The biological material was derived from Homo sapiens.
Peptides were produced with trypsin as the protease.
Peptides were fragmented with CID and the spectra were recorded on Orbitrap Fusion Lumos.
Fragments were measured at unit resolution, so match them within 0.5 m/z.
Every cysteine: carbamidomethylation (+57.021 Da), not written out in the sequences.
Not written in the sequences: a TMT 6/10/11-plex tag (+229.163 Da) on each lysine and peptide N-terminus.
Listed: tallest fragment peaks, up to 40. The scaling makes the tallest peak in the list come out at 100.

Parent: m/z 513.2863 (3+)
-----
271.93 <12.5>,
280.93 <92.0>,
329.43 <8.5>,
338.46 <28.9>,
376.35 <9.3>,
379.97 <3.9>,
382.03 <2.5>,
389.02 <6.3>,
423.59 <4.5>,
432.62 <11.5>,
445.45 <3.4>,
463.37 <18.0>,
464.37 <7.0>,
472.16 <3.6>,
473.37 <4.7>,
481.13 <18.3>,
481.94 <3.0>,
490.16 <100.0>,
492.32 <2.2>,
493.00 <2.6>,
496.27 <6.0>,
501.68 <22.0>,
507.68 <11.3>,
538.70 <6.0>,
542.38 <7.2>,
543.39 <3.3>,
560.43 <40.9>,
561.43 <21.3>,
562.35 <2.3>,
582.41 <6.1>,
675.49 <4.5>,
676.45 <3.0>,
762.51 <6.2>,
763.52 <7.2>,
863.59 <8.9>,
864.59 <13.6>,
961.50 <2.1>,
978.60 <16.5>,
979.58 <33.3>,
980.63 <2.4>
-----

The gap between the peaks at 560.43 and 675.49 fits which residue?
The spacing comes out at 115.06. That corresponds to aspartate (D), residue mass 115.03.

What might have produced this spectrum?
* QVCVFDPSK: fairly confident, 95%

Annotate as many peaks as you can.
- 490.16: b6^2+
- 280.93: y3^2+
- 560.43: y3
- 338.46: y4^2+
- 463.37: y2
- 978.60: b6
- 432.62: b5^2+
- 507.68: precursor-H2O^3+
- 376.35: y1
- 863.59: b5
- 329.43: y4-H2O^2+
- 542.38: y3-H2O
- 464.37: y2 13C
- 675.49: y4
- 445.45: y2-H2O
- 961.50: b6-NH3

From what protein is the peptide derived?
Kelch-like protein 15 (KLHL15, Q96M94), residues 442 to 450.

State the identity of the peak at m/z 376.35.
m/z 376.35 is due to y1, that is, the last residue (K), charge 1+.